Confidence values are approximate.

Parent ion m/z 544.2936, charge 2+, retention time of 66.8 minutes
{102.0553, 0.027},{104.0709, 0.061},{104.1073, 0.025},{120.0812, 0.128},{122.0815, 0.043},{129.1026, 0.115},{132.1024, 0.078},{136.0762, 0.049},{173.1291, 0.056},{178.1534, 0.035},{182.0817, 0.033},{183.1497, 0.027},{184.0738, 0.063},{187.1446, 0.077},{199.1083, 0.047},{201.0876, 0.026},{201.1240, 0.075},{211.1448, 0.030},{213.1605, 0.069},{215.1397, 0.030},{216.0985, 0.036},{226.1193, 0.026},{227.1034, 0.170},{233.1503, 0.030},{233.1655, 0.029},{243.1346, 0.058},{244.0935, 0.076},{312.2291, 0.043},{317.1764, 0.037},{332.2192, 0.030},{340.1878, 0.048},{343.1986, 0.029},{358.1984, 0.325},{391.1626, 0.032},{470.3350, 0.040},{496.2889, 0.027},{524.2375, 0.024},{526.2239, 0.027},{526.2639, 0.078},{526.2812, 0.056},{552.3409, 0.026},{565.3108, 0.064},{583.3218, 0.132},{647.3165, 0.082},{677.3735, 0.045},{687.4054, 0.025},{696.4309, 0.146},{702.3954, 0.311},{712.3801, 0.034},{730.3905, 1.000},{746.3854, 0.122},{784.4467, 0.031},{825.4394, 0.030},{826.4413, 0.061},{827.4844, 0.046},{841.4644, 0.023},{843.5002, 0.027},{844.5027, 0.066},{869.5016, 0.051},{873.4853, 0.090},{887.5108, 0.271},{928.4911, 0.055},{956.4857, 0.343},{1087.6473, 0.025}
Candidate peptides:
* RLPESFPEL - 98%
Cleavages seen: 4 of 8
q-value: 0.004
Protein: Leucine-rich repeat-containing protein 1 (LRRC1, Q9BTT6)
Species: Homo sapiens
Neutral mass: 1086.573 Da
Order not fixed by the main ion series: R1-E4, P7-E8
Annotation:
{102.0553, 0.027} (imm E),{104.0709, 0.061} (?),{104.1073, 0.025} (?),{120.0812, 0.128} (imm F),{122.0815, 0.043} (?),{129.1026, 0.115} (?),{132.1024, 0.078} (y1),{136.0762, 0.049} (?),{173.1291, 0.056} (?),{178.1534, 0.035} (?),{182.0817, 0.033} (?),{183.1497, 0.027} (int(LP-CO)),{184.0738, 0.063} (?),{187.1446, 0.077} (?),{199.1083, 0.047} (int(PE-CO)),{201.0876, 0.026} (?),{201.1240, 0.075} (?),{211.1448, 0.030} (int(LP)),{213.1605, 0.069} (?),{215.1397, 0.030} (?),{216.0985, 0.036} (?),{226.1193, 0.026} (?),{227.1034, 0.170} (int(PE)),{233.1503, 0.030} (?),{233.1655, 0.029} (?),{243.1346, 0.058} (y2-H2O),{244.0935, 0.076} (?),{312.2291, 0.043} (?),{317.1764, 0.037} (?),{332.2192, 0.030} (?),{340.1878, 0.048} (y3-H2O),{343.1986, 0.029} (?),{358.1984, 0.325} (y3),{391.1626, 0.032} (?),{470.3350, 0.040} (?),{496.2889, 0.027} (b4),{524.2375, 0.024} (?),{526.2239, 0.027} (?),{526.2639, 0.078} (?),{526.2812, 0.056} (?),{552.3409, 0.026} (?),{565.3108, 0.064} (b5-H2O),{583.3218, 0.132} (b5),{647.3165, 0.082} (?),{677.3735, 0.045} (?),{687.4054, 0.025} (?),{696.4309, 0.146} (?),{702.3954, 0.311} (a6),{712.3801, 0.034} (b6-H2O),{730.3905, 1.000} (b6),{746.3854, 0.122} (?),{784.4467, 0.031} (?),{825.4394, 0.030} (?),{826.4413, 0.061} (?),{827.4844, 0.046} (?),{841.4644, 0.023} (?),{843.5002, 0.027} (?),{844.5027, 0.066} (?),{869.5016, 0.051} (?),{873.4853, 0.090} (?),{887.5108, 0.271} (?),{928.4911, 0.055} (a8),{956.4857, 0.343} (b8),{1087.6473, 0.025} (?)
Probably co-isolated: NEFPEPIKL (2+, m/z 543.80): b2 244.09, b3 391.16, y4 470.34, y6 696.43, y7 843.50

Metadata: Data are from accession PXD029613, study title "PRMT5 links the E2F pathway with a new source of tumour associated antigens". Species: Homo sapiens. Conditions of this sample: strain: HCT116; material: colon cancer cells. Digestion: none; peptides measured without protease treatment. Instrument: Orbitrap Fusion Lumos.